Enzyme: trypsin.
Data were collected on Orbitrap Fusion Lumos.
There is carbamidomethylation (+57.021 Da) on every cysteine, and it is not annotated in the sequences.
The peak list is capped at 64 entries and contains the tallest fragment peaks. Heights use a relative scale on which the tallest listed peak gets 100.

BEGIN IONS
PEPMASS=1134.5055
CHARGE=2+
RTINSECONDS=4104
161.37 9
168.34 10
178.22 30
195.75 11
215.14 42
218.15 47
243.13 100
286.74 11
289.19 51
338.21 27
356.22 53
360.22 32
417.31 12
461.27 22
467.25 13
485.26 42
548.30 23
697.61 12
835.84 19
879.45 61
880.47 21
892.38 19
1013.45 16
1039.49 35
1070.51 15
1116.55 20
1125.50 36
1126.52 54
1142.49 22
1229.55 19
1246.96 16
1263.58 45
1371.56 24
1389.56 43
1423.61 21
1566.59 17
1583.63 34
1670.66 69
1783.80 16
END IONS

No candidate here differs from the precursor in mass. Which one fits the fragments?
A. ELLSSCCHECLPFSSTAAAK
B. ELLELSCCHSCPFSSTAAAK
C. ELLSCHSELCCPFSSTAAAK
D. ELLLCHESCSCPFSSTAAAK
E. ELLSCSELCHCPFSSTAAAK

Answer: B

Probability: 99%
Fragment assignments:
a2: 215.14
y2: 218.15
b2: 243.13
y3: 289.19
b3-H2O: 338.21
b3: 356.22
y4: 360.22
y5: 461.27
b4-H2O: 467.25
b4: 485.26
y6: 548.30
y15²⁺: 835.84
y9: 879.45
y16²⁺: 892.38
y18²⁺: 1013.45
y10: 1039.49
precursor-H2O²⁺: 1125.50
y11: 1126.52
b9: 1142.49
y12: 1263.58
b11-H2O: 1371.56
b11: 1389.56
y13: 1423.61
y14-NH3: 1566.59
y14: 1583.63
y15: 1670.66